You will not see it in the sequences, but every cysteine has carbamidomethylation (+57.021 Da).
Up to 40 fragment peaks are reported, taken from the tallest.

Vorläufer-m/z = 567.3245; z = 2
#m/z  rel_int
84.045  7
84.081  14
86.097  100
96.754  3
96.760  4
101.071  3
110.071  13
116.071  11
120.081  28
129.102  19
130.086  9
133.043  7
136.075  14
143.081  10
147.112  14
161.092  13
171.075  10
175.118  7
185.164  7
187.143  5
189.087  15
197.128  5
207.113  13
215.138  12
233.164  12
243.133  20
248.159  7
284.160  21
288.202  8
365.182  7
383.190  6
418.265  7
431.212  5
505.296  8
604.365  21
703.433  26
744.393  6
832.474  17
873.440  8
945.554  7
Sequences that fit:
1. STLEVVSGLTK (prob. 99%)
Chemical formula: C49H88N12O18
Calculated mass: 1132.6340 Da
Mass error: +0.4 ppm
Bond coverage: 8 of 10
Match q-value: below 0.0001
Protein match: Amine oxidase domain-containing protein (TRIADDRAFT_22982, B3RSB6)
Residues: 189-199
Neutral mass: 1132.634 Da
Marked peaks: {"y1 +K": 147.112, "y2 +T": 248.159, "y4 +GL": 418.265, "y5 +S": 505.296, "y6 +V": 604.365, "y7 +V": 703.433, "y8 +E": 832.474, "y9 +L": 945.554, "b2 +ST": 189.087, "b4 +LE": 431.212, "y1-H2O": 129.102, "y1-NH3": 130.086, "b2-H2O": 171.075, "b3-H2O": 284.160, "a2": 161.092, "int TL-CO": 187.143, "int TL-H2O": 197.128, "int TL": 215.138, "int LE": 243.133, "immonium E-H2O": 84.045, "immonium K-NH3": 84.081, "immonium L/I": 86.097}

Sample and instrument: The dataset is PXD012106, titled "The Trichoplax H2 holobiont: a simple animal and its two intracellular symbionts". Sample source (organism): Trichoplax sp. H2. Conditions of this sample: material: whole animals. Digested with trypsin. Spectra were recorded on Q Exactive using HCD fragmentation.